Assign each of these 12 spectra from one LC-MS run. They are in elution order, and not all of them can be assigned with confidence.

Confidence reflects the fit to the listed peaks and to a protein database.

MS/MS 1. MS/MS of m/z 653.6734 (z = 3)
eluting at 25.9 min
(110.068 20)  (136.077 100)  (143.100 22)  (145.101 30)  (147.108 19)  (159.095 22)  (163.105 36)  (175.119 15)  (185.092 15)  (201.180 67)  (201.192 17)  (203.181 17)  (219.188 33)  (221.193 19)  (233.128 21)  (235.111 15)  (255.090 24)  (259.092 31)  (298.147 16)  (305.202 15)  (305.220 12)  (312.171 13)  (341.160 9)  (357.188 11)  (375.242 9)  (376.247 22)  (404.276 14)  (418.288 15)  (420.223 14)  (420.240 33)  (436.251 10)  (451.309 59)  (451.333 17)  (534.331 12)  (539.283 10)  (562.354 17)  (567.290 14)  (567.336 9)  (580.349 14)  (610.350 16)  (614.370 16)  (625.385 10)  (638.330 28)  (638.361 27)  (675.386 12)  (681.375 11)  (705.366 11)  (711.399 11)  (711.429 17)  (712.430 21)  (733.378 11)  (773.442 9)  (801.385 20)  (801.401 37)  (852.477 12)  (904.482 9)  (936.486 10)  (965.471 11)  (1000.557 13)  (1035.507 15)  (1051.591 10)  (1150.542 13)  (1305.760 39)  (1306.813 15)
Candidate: (+304.21)-DFAYYANVPYK(+304.21) - 0.80; anything else - 0.20
Matched peaks:
(110.068 20)[?]  (136.077 100)[immonium Y]  (143.100 22)[?]  (145.101 30)[?]  (147.108 19)[?]  (159.095 22)[?]  (163.105 36)[?]  (175.119 15)[?]  (185.092 15)[?]  (201.180 67)[?]  (201.192 17)[?]  (203.181 17)[?]  (219.188 33)[?]  (221.193 19)[?]  (233.128 21)[?]  (235.111 15)[?]  (255.090 24)[?]  (259.092 31)[?]  (298.147 16)[?]  (305.202 15)[?]  (305.220 12)[?]  (312.171 13)[?]  (341.160 9)[?]  (357.188 11)[?]  (375.242 9)[?]  (376.247 22)[?]  (404.276 14)[?]  (418.288 15)[?]  (420.223 14)[?]  (420.240 33)[b1]  (436.251 10)[?]  (451.309 59)[y1]  (451.333 17)[?]  (534.331 12)[?]  (539.283 10)[?]  (562.354 17)[?]  (567.290 14)[?]  (567.336 9)[?]  (580.349 14)[?]  (610.350 16)[a3]  (614.370 16)[y2]  (625.385 10)[?]  (638.330 28)[b3]  (638.361 27)[?]  (675.386 12)[?]  (681.375 11)[?]  (705.366 11)[?]  (711.399 11)[?]  (711.429 17)[y3]  (712.430 21)[?]  (733.378 11)[?]  (773.442 9)[?]  (801.385 20)[?]  (801.401 37)[b4]  (852.477 12)[?]  (904.482 9)[?]  (936.486 10)[?]  (965.471 11)[?]  (1000.557 13)[?]  (1035.507 15)[b6]  (1051.591 10)[?]  (1150.542 13)[?]  (1305.760 39)[?]  (1306.813 15)[?]

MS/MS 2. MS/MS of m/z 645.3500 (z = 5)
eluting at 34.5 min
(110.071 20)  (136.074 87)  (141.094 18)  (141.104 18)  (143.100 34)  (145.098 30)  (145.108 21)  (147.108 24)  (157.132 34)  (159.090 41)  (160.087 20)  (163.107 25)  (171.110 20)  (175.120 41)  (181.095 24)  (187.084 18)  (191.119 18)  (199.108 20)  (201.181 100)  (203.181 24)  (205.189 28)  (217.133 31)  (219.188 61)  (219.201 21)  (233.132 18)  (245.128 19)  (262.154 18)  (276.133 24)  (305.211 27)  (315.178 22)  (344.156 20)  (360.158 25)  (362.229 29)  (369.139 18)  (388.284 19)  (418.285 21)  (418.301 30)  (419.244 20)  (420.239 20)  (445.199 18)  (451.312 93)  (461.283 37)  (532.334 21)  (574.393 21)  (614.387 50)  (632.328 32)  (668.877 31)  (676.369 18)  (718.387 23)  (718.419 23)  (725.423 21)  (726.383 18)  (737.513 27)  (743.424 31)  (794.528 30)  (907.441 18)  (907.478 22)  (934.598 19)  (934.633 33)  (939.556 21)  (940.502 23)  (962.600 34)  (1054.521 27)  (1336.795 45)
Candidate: (+304.21)-K(+304.21)GPAPYNLEVPTYTFLEENK(+304.21) - 0.50; anything else - 0.50
Matched peaks:
(110.071 20)[?]  (136.074 87)[immonium Y]  (141.094 18)[?]  (141.104 18)[?]  (143.100 34)[?]  (145.098 30)[?]  (145.108 21)[?]  (147.108 24)[?]  (157.132 34)[?]  (159.090 41)[?]  (160.087 20)[?]  (163.107 25)[?]  (171.110 20)[?]  (175.120 41)[?]  (181.095 24)[?]  (187.084 18)[?]  (191.119 18)[?]  (199.108 20)[?]  (201.181 100)[?]  (203.181 24)[?]  (205.189 28)[?]  (217.133 31)[?]  (219.188 61)[?]  (219.201 21)[?]  (233.132 18)[?]  (245.128 19)[?]  (262.154 18)[?]  (276.133 24)[?]  (305.211 27)[intact tag]  (315.178 22)[?]  (344.156 20)[?]  (360.158 25)[?]  (362.229 29)[?]  (369.139 18)[?]  (388.284 19)[?]  (418.285 21)[?]  (418.301 30)[?]  (419.244 20)[?]  (420.239 20)[?]  (445.199 18)[?]  (451.312 93)[y1]  (461.283 37)[?]  (532.334 21)[?]  (574.393 21)[?]  (614.387 50)[?]  (632.328 32)[?]  (668.877 31)[?]  (676.369 18)[?]  (718.387 23)[?]  (718.419 23)[?]  (725.423 21)[b8++]  (726.383 18)[?]  (737.513 27)[b1]  (743.424 31)[?]  (794.528 30)[b2]  (907.441 18)[?]  (907.478 22)[?]  (934.598 19)[?]  (934.633 33)[?]  (939.556 21)[?]  (940.502 23)[?]  (962.600 34)[b4]  (1054.521 27)[?]  (1336.795 45)[b7]

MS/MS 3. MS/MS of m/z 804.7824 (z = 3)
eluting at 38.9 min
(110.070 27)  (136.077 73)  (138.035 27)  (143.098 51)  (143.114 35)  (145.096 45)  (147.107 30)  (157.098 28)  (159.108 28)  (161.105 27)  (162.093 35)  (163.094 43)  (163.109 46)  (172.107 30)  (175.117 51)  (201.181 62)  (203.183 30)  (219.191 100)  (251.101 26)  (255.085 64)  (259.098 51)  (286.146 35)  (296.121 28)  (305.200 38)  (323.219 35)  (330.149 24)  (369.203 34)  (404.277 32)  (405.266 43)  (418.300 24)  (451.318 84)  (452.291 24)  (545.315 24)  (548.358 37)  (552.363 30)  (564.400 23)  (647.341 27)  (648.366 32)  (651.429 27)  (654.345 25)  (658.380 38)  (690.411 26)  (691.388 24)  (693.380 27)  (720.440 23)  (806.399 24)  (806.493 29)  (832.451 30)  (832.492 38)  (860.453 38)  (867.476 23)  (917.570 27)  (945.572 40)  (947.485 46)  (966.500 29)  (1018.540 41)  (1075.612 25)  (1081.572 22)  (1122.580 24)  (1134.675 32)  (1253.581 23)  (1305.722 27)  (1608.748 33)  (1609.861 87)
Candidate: unassigned

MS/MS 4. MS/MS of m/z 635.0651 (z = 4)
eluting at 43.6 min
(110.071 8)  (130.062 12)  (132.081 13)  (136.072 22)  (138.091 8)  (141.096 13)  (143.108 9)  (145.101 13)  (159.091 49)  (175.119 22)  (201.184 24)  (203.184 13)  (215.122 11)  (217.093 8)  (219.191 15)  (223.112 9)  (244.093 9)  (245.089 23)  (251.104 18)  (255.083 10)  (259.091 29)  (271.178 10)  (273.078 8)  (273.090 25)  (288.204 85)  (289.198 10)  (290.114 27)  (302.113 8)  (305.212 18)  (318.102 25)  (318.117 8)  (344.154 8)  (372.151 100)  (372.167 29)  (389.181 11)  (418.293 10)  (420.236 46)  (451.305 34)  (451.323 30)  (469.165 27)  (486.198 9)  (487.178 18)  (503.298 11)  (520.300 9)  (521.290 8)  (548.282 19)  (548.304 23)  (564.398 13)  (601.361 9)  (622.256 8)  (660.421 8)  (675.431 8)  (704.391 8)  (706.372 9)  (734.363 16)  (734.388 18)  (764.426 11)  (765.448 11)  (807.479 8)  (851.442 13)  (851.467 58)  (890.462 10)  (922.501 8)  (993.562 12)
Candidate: (+304.21)-DQWVGFNEYTWDQLK(+304.21) - 0.95
Monoisotopic mass: 2536.2848 Da | Intensity explained: 23% | Backbone bonds with an ion: 8 of 14 | Stretches of unproven order: V4-G5, F6-T10, D12-Q13
Matched peaks:
(110.071 8)[?]  (130.062 12)[?]  (132.081 13)[?]  (136.072 22)[immonium Y]  (138.091 8)[?]  (141.096 13)[?]  (143.108 9)[?]  (145.101 13)[?]  (159.091 49)[immonium W]  (175.119 22)[?]  (201.184 24)[?]  (203.184 13)[?]  (215.122 11)[?]  (217.093 8)[?]  (219.191 15)[?]  (223.112 9)[?]  (244.093 9)[?]  (245.089 23)[?]  (251.104 18)[?]  (255.083 10)[?]  (259.091 29)[?]  (271.178 10)[?]  (273.078 8)[?]  (273.090 25)[?]  (288.204 85)[?]  (289.198 10)[?]  (290.114 27)[?]  (302.113 8)[?]  (305.212 18)[intact tag]  (318.102 25)[?]  (318.117 8)[?]  (344.154 8)[?]  (372.151 100)[?]  (372.167 29)[?]  (389.181 11)[?]  (418.293 10)[?]  (420.236 46)[b1]  (451.305 34)[?]  (451.323 30)[y1]  (469.165 27)[?]  (486.198 9)[?]  (487.178 18)[?]  (503.298 11)[?]  (520.300 9)[a2]  (521.290 8)[?]  (548.282 19)[?]  (548.304 23)[b2]  (564.398 13)[y2]  (601.361 9)[?]  (622.256 8)[?]  (660.421 8)[?]  (675.431 8)[y3-NH3]  (704.391 8)[?]  (706.372 9)[a3]  (734.363 16)[?]  (734.388 18)[b3]  (764.426 11)[?]  (765.448 11)[?]  (807.479 8)[y4]  (851.442 13)[?]  (851.467 58)[?]  (890.462 10)[b5]  (922.501 8)[?]  (993.562 12)[y5]

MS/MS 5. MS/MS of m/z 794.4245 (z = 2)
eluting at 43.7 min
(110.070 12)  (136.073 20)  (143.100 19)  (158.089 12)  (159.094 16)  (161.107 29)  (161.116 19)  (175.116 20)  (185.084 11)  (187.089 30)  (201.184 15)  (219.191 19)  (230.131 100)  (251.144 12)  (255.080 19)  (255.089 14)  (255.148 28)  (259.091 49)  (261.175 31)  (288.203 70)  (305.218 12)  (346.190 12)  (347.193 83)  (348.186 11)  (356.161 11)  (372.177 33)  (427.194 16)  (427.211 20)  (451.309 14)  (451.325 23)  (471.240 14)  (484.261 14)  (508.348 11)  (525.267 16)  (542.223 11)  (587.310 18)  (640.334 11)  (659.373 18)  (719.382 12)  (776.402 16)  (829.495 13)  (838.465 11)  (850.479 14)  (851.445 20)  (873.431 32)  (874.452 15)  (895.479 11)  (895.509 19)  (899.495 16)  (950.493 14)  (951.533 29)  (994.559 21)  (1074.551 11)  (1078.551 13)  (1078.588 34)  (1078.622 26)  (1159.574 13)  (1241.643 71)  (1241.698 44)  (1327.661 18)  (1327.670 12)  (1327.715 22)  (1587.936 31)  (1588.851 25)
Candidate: none found

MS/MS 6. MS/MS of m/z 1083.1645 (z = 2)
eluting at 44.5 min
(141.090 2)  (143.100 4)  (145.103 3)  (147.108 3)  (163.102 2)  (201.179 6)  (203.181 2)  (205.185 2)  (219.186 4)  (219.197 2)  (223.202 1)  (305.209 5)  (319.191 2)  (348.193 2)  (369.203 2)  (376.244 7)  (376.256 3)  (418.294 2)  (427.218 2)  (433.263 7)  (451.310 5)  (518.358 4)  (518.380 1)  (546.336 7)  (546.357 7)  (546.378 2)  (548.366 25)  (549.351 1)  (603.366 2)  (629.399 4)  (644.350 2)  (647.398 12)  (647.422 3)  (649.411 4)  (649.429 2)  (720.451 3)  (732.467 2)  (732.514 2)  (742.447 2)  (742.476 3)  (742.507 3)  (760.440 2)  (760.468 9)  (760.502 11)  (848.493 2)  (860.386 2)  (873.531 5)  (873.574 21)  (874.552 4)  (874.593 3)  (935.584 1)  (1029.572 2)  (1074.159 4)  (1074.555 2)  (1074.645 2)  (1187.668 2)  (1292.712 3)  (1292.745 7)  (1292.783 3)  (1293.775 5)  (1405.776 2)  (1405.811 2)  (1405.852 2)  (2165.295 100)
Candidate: (+304.21)-QLLTIMDK(+304.21)YK(+304.21) - 0.30; anything else - 0.70
Matched peaks:
(141.090 2)[?]  (143.100 4)[?]  (145.103 3)[?]  (147.108 3)[?]  (163.102 2)[?]  (201.179 6)[?]  (203.181 2)[?]  (205.185 2)[?]  (219.186 4)[?]  (219.197 2)[?]  (223.202 1)[?]  (305.209 5)[?]  (319.191 2)[?]  (348.193 2)[?]  (369.203 2)[?]  (376.244 7)[?]  (376.256 3)[?]  (418.294 2)[?]  (427.218 2)[?]  (433.263 7)[b1]  (451.310 5)[y1]  (518.358 4)[a2]  (518.380 1)[?]  (546.336 7)[?]  (546.357 7)[b2]  (546.378 2)[?]  (548.366 25)[?]  (549.351 1)[?]  (603.366 2)[?]  (629.399 4)[?]  (644.350 2)[?]  (647.398 12)[?]  (647.422 3)[?]  (649.411 4)[?]  (649.429 2)[?]  (720.451 3)[?]  (732.467 2)[?]  (732.514 2)[?]  (742.447 2)[?]  (742.476 3)[b4-H2O]  (742.507 3)[?]  (760.440 2)[?]  (760.468 9)[?]  (760.502 11)[b4]  (848.493 2)[?]  (860.386 2)[?]  (873.531 5)[?]  (873.574 21)[b5]  (874.552 4)[?]  (874.593 3)[?]  (935.584 1)[?]  (1029.572 2)[?]  (1074.159 4)[p-H2O++]  (1074.555 2)[?]  (1074.645 2)[p-NH3++]  (1187.668 2)[?]  (1292.712 3)[?]  (1292.745 7)[y5]  (1292.783 3)[?]  (1293.775 5)[?]  (1405.776 2)[?]  (1405.811 2)[?]  (1405.852 2)[y6]  (2165.295 100)[?]

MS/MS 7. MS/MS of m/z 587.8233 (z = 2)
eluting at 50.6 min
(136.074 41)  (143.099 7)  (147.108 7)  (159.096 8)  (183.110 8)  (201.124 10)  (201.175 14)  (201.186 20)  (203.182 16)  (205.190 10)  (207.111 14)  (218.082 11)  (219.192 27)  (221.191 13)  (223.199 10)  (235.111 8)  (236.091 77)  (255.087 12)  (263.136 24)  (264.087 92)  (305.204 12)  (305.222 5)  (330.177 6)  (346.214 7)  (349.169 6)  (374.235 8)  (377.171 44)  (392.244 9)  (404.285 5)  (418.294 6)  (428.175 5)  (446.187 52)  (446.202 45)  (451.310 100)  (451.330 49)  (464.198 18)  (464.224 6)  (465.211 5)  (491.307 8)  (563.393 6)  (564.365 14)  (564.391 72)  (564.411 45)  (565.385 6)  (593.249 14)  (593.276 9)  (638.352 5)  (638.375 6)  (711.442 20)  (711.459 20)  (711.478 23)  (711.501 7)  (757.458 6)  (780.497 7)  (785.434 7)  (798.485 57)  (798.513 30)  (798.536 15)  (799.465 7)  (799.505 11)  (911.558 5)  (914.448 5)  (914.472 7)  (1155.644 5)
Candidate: no peptide assigned

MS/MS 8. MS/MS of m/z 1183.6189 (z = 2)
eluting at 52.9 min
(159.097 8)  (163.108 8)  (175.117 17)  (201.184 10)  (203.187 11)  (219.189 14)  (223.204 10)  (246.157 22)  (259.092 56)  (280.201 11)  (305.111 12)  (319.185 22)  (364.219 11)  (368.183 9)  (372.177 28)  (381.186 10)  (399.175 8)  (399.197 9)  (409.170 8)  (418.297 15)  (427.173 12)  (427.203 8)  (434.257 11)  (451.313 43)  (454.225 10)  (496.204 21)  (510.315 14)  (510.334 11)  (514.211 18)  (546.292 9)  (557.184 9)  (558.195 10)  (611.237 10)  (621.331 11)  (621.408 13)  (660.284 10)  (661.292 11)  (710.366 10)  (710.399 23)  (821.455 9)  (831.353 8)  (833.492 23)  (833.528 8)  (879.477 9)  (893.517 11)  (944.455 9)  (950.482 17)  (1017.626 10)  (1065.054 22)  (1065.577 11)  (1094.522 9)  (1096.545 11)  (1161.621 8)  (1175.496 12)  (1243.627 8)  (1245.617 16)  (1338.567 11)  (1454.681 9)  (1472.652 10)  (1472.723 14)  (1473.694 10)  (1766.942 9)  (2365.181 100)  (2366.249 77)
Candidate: (+304.21)-ELYALLNLSPEASDEEIR - 0.65; anything else - 0.35
Matched peaks:
(159.097 8)[?]  (163.108 8)[?]  (175.117 17)[y1]  (201.184 10)[?]  (203.187 11)[?]  (219.189 14)[?]  (223.204 10)[?]  (246.157 22)[?]  (259.092 56)[?]  (280.201 11)[?]  (305.111 12)[?]  (319.185 22)[?]  (364.219 11)[?]  (368.183 9)[?]  (372.177 28)[?]  (381.186 10)[?]  (399.175 8)[?]  (399.197 9)[?]  (409.170 8)[?]  (418.297 15)[?]  (427.173 12)[?]  (427.203 8)[?]  (434.257 11)[b1]  (451.313 43)[?]  (454.225 10)[?]  (496.204 21)[?]  (510.315 14)[?]  (510.334 11)[?]  (514.211 18)[?]  (546.292 9)[y4]  (557.184 9)[?]  (558.195 10)[?]  (611.237 10)[?]  (621.331 11)[?]  (621.408 13)[?]  (660.284 10)[?]  (661.292 11)[?]  (710.366 10)[?]  (710.399 23)[b3]  (821.455 9)[?]  (831.353 8)[?]  (833.492 23)[?]  (833.528 8)[?]  (879.477 9)[?]  (893.517 11)[?]  (944.455 9)[?]  (950.482 17)[?]  (1017.626 10)[?]  (1065.054 22)[?]  (1065.577 11)[?]  (1094.522 9)[?]  (1096.545 11)[?]  (1161.621 8)[?]  (1175.496 12)[?]  (1243.627 8)[?]  (1245.617 16)[y11]  (1338.567 11)[?]  (1454.681 9)[?]  (1472.652 10)[?]  (1472.723 14)[y13]  (1473.694 10)[?]  (1766.942 9)[?]  (2365.181 100)[?]  (2366.249 77)[p]

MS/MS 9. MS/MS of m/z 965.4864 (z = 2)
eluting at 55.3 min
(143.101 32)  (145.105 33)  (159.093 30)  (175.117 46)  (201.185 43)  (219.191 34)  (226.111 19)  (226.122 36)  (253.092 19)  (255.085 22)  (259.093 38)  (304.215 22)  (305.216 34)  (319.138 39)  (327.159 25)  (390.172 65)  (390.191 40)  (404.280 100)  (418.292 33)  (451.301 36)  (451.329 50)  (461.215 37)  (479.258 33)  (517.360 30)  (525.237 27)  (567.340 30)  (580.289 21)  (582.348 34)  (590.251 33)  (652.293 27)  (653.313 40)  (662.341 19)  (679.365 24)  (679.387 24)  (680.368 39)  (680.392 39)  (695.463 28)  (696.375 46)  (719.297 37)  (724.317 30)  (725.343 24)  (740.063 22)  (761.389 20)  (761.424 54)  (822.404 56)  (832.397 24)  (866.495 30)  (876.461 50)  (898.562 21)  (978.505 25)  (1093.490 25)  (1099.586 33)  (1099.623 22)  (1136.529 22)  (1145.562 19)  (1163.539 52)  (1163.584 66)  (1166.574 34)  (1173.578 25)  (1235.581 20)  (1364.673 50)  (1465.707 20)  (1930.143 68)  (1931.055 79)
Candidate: unassigned

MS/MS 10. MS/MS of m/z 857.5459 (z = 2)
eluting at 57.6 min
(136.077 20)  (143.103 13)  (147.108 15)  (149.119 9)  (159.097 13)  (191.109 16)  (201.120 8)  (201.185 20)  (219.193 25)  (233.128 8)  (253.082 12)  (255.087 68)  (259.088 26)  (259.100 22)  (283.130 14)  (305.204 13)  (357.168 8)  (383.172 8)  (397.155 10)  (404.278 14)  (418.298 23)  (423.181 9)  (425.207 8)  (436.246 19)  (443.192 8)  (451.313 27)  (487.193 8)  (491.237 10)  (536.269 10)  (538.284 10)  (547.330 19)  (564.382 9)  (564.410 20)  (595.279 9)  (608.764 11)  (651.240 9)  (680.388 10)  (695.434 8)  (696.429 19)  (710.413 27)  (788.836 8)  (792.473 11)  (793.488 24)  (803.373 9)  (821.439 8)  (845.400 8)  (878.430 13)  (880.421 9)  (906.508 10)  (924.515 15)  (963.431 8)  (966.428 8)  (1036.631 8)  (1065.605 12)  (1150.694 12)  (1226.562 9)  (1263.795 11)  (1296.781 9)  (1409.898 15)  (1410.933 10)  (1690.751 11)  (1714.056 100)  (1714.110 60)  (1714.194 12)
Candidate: (+304.21)-LGENK(+304.21)LK(+304.21) - 0.25; (+304.21)-LEYLTLLLK(+304.21) - 0.15; anything else - 0.60
Matched peaks (first sequence):
(136.077 20)[?]  (143.103 13)[?]  (147.108 15)[?]  (149.119 9)[?]  (159.097 13)[?]  (191.109 16)[?]  (201.120 8)[?]  (201.185 20)[?]  (219.193 25)[?]  (233.128 8)[?]  (253.082 12)[?]  (255.087 68)[?]  (259.088 26)[?]  (259.100 22)[?]  (283.130 14)[?]  (305.204 13)[?]  (357.168 8)[?]  (383.172 8)[?]  (397.155 10)[?]  (404.278 14)[?]  (418.298 23)[b1]  (423.181 9)[?]  (425.207 8)[?]  (436.246 19)[?]  (443.192 8)[?]  (451.313 27)[y1]  (487.193 8)[?]  (491.237 10)[?]  (536.269 10)[?]  (538.284 10)[?]  (547.330 19)[?]  (564.382 9)[?]  (564.410 20)[y2]  (595.279 9)[?]  (608.764 11)[?]  (651.240 9)[?]  (680.388 10)[?]  (695.434 8)[?]  (696.429 19)[?]  (710.413 27)[?]  (788.836 8)[?]  (792.473 11)[?]  (793.488 24)[?]  (803.373 9)[?]  (821.439 8)[?]  (845.400 8)[?]  (878.430 13)[?]  (880.421 9)[?]  (906.508 10)[?]  (924.515 15)[?]  (963.431 8)[?]  (966.428 8)[?]  (1036.631 8)[?]  (1065.605 12)[?]  (1150.694 12)[b5]  (1226.562 9)[?]  (1263.795 11)[b6]  (1296.781 9)[?]  (1409.898 15)[?]  (1410.933 10)[?]  (1690.751 11)[?]  (1714.056 100)[?]  (1714.110 60)[p]  (1714.194 12)[?]

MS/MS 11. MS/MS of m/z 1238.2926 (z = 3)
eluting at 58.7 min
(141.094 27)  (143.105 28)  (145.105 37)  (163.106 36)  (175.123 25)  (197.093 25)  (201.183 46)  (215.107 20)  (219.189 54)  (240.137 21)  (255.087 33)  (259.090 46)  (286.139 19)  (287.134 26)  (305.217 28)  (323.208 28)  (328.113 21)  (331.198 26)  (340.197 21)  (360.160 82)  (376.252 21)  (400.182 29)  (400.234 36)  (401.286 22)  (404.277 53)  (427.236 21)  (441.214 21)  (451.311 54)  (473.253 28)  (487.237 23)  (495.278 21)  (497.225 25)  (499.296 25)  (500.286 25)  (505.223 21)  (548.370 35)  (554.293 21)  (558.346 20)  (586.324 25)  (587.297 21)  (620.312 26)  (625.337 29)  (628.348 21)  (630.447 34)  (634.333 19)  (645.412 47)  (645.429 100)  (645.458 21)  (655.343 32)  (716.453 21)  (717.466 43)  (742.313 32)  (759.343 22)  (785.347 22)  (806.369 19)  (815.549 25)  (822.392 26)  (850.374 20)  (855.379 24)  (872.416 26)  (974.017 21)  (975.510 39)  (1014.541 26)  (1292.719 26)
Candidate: (+42.01)-ATANPFDLLGDDAEDPSQQLAAAEAMAAAVAPPK(+304.21) - 0.90
Monoisotopic mass: 3711.8245 Da | Intensity explained: 25% | Backbone bonds with an ion: 9 of 33 | Stretches of unproven order: A1-T2, P5-D7, L9-V30
Matched peaks:
(141.094 27)[?]  (143.105 28)[?]  (145.105 37)[?]  (163.106 36)[?]  (175.123 25)[?]  (197.093 25)[b2-H2O]  (201.183 46)[?]  (215.107 20)[b2]  (219.189 54)[?]  (240.137 21)[?]  (255.087 33)[?]  (259.090 46)[?]  (286.139 19)[b3]  (287.134 26)[internal TAN]  (305.217 28)[?]  (323.208 28)[?]  (328.113 21)[?]  (331.198 26)[?]  (340.197 21)[?]  (360.160 82)[?]  (376.252 21)[?]  (400.182 29)[b4]  (400.234 36)[?]  (401.286 22)[?]  (404.277 53)[?]  (427.236 21)[?]  (441.214 21)[?]  (451.311 54)[y1]  (473.253 28)[?]  (487.237 23)[?]  (495.278 21)[?]  (497.225 25)[?]  (499.296 25)[?]  (500.286 25)[?]  (505.223 21)[?]  (548.370 35)[y2]  (554.293 21)[internal PSQQL]  (558.346 20)[?]  (586.324 25)[internal PFDLL]  (587.297 21)[?]  (620.312 26)[?]  (625.337 29)[?]  (628.348 21)[?]  (630.447 34)[?]  (634.333 19)[?]  (645.412 47)[?]  (645.429 100)[y3]  (645.458 21)[?]  (655.343 32)[?]  (716.453 21)[y4]  (717.466 43)[?]  (742.313 32)[b7-NH3]  (759.343 22)[b7]  (785.347 22)[?]  (806.369 19)[?]  (815.549 25)[?]  (822.392 26)[?]  (850.374 20)[?]  (855.379 24)[b8-NH3]  (872.416 26)[b8]  (974.017 21)[?]  (975.510 39)[?]  (1014.541 26)[?]  (1292.719 26)[?]

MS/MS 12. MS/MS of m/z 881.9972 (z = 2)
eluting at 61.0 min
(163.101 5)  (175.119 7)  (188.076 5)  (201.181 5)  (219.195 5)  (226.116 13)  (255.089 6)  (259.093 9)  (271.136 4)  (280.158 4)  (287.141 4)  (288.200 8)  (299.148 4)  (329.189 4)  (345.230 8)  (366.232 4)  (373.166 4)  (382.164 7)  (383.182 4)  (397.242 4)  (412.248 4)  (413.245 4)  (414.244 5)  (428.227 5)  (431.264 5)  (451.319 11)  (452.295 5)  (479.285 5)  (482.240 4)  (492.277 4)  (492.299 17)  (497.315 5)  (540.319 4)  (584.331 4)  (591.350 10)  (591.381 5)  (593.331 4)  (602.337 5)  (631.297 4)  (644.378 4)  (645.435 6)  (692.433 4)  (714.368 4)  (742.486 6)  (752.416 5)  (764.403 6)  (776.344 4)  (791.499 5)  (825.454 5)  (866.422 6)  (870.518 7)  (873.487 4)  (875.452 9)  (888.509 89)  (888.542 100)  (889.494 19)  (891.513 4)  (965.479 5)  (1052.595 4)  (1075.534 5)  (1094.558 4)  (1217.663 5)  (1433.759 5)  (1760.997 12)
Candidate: none found

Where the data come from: Species: Arachis hypogaea. Sample details: run type: fraction series; material: shell; extract: high-pH reversed-phase peptide fraction; itraq channels: mixed treatment conditions. Digestion protease: trypsin. Acquisition instrument: TripleTOF 5600.